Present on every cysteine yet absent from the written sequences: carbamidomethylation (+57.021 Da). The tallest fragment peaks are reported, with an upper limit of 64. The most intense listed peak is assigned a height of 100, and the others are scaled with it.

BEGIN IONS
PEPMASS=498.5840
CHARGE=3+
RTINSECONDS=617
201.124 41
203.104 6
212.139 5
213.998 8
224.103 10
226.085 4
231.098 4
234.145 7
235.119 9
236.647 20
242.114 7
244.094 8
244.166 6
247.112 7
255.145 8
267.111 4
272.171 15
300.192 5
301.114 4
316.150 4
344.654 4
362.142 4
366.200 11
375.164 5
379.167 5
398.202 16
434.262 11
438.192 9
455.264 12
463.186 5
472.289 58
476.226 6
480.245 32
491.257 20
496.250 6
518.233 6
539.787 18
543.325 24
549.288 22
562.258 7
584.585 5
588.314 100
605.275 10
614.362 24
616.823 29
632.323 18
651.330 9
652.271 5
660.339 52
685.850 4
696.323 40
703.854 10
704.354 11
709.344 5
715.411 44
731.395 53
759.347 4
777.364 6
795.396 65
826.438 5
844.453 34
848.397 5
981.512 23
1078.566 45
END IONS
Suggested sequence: SSSGPPHETAAPK[+72.0211]R 70%
Identified fragments: 588.31 is y10++; 472.29 is y3; 660.34 is y12++; 1078.57 is y9; 715.41 is y6; 844.45 is y7; 616.82 is y11++; 614.36 is y5; 543.33 is y4; 981.51 is y8; 236.65 is y3++; 491.26 is y8++; 539.79 is y9++; 455.26 is y3-NH3; 704.35 is y13++ 13C; 224.10 is SGP-H2O internal; 703.85 is y13++; 235.12 is PH internal; 651.33 is y12-H2O++; 244.09 is b3-H2O; 562.26 is PPHET internal; 242.11 is SGP internal; 203.10 is ET-CO internal; 826.44 is y7-H2O; 301.11 is b4-H2O; 267.11 is HE internal; 231.10 is ET internal

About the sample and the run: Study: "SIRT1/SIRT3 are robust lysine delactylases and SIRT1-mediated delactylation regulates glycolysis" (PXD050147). The sample comes from Homo sapiens. The sample: strain: HepG2; material: cells; health: hepatoblastoma; genotype: SIRT1 knockout; extract: lysine lactylation peptide enrichment (pan anti-Kla). Cleavage enzyme: trypsin. Tandem mass spectra were obtained on Q Exactive HF by means of HCD fragmentation.